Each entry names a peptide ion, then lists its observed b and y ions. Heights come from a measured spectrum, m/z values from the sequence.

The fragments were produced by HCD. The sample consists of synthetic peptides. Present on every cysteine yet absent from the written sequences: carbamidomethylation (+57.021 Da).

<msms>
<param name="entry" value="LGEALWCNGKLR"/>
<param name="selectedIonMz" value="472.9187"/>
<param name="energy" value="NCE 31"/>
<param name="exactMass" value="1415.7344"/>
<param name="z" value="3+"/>
<moz>747.393 933.472 652.332 467.240 559.300 523.782 171.113 587.362 371.193 623.822 374.200 175.119 473.319 1046.556 300.155 288.203 1117.594 416.298 294.185 1129.546</moz>
<ab>1.000 0.850 0.840 0.780 0.500 0.480 0.390 0.360 0.200 0.200 0.180 0.160 0.140 0.140 0.120 0.110 0.060 0.030 0.020 0.020</ab>
<annotation>"y6" "y7" "y11^2+" "y7^2+" "y9^2+" "y8^2+" "b2" "y5" "b4" "y10^2+" "y6^2+" "y1" "y4" "y8" "b3" "y2" "y9" "y3" "y5^2+" "b10"</annotation>
</msms>

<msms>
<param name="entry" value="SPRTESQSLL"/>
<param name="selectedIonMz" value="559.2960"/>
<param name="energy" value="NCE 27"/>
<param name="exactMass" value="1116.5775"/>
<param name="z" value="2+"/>
<moz>873.406 437.207 786.374 986.490 245.186 493.749 132.102 393.691 571.283 658.315 332.218 341.193</moz>
<ab>1.000 0.460 0.360 0.310 0.240 0.200 0.160 0.120 0.100 0.090 0.040 0.020</ab>
<annotation>"b8" "b8^2+" "b7" "b9" "y2" "b9^2+" "y1" "b7^2+" "b5" "b6" "y3" "b3"</annotation>
</msms>

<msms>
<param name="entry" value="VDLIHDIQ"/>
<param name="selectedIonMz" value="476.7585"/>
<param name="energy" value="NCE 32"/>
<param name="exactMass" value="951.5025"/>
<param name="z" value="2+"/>
<moz>512.246 147.076 693.357 853.441 215.103 738.414 625.330 328.187 806.441 578.330 260.160 347.182</moz>
<ab>1.000 0.960 0.840 0.770 0.610 0.420 0.320 0.250 0.170 0.110 0.080 0.080</ab>
<annotation>"y4" "y1" "b6" "y7" "b2" "y6" "y5" "b3" "b7" "b5" "y2" "b6^2+"</annotation>
</msms>

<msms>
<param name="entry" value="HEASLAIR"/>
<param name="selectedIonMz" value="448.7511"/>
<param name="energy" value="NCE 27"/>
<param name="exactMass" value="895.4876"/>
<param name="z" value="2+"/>
<moz>630.393 759.436 267.109 559.356 175.119 609.299 338.146 359.240 472.324 722.383 425.178 538.262 288.203</moz>
<ab>1.000 0.820 0.500 0.160 0.110 0.070 0.040 0.030 0.030 0.030 0.020 0.020 0.010</ab>
<annotation>"y6" "y7" "b2" "y5" "y1" "b6" "b3" "y3" "y4" "b7" "b4" "b5" "y2"</annotation>
</msms>

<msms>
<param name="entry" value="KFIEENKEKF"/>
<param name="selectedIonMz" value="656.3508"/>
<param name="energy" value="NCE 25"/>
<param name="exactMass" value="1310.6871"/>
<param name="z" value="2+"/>
<moz>573.811 1036.531 1183.599 294.181 592.303 647.340 923.447 1018.520 276.171</moz>
<ab>1.000 0.300 0.300 0.200 0.200 0.200 0.200 0.200 0.100</ab>
<annotation>"b9^2+" "y8" "y9" "y2" "y9^2+" "b5" "y7" "b8" "b2"</annotation>
</msms>